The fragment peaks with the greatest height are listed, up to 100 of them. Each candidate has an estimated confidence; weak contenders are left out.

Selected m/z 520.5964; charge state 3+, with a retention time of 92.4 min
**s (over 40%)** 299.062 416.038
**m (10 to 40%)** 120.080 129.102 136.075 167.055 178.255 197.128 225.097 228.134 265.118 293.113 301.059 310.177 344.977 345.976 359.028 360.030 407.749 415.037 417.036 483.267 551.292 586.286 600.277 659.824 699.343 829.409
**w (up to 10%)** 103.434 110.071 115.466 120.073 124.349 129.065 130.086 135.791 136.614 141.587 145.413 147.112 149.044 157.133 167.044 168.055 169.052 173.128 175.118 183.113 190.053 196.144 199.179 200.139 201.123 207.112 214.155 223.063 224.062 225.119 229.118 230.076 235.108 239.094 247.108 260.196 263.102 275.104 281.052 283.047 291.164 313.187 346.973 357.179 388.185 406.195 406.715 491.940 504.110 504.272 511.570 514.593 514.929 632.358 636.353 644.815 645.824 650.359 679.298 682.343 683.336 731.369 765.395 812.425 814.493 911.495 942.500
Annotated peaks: 120.080 = F immonium, 129.102 = y_1-H2O, 130.086 = y_1-NH3, 136.075 = Y immonium, 147.112 = y_1, 214.155 = a_2, 225.119 = b_2-NH3, 310.177 = y_2, 406.195 = y_6-H2O++, 514.593 = p-H2O+++, 514.929 = p-NH3+++, 586.286 = y_9++, 600.277 = b_5-H2O, 659.824 = y_10++, 682.343 = y_5, 731.369 = b_6, 829.409 = y_6, 942.500 = y_7
Call: QIFDNLFDKEYK, 0.99
Mods: none
Monoisotopic mass: 1558.7668 Da
Cleavages seen: 7 of 11
Order taken from the database: Q1-I2, D4-N5, D8-E10

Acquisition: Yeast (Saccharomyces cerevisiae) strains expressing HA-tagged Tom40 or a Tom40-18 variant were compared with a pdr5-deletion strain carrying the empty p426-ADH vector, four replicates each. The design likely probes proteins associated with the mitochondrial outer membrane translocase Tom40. Experimental condition: organism: Saccharomyces cerevisiae. Proteins were subjected to digestion with trypsin. Frag. method: HCD.